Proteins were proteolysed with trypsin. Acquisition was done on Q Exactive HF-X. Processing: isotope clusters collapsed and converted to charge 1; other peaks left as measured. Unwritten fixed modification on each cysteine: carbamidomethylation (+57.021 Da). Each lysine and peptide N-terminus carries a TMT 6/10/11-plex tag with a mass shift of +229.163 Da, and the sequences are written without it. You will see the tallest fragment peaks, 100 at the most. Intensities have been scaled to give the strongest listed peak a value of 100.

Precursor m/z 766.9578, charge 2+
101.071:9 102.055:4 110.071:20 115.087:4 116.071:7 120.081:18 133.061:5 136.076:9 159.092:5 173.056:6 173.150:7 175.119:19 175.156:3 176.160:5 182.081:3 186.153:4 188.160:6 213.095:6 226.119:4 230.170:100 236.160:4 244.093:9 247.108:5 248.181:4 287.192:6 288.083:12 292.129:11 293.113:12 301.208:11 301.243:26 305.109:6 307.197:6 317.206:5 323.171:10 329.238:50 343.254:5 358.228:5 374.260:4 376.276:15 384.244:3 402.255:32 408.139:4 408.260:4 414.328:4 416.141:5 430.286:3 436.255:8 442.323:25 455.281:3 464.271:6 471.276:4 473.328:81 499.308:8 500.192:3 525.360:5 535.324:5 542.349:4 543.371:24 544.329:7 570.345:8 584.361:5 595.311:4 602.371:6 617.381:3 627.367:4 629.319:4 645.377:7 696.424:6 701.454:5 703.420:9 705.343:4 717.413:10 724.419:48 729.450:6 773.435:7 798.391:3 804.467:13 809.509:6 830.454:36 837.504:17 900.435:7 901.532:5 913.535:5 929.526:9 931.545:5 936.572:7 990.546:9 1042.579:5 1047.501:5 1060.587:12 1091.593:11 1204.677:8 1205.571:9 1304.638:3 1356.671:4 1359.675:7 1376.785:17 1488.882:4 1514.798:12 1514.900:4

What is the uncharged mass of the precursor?
M = (m/z − 1.00728) × 2 = 1531.901 Da.

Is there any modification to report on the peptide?
No, none to report.

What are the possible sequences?
VITWTTEPK, 99%

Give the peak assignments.
230.170 intact tag | 473.328 y2 | 329.238 b1 | 301.243 a1 | 442.323 b2 | 543.371 b3 | 376.276 y1 | 804.467 y5 | 1060.587 b7 | 1091.593 y7 | 703.420 y4 | 990.546 y6 | 1204.677 y8 | 729.450 b4 | 602.371 y3 | 159.092 W immonium | 931.545 b6 | 525.360 b3-H2O | 1042.579 b7-H2O | 913.535 b6-H2O | 584.361 y3-H2O | 701.454 a4 | 414.328 a2 | 102.055 E immonium

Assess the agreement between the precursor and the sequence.
We calculate m/z 766.9581, so the error is -0.3 ppm.

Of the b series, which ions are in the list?
b1, b2, b3, b4, b6 and b7.

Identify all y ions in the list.
y1, y2, y3, y4, y5, y6, y7 and y8.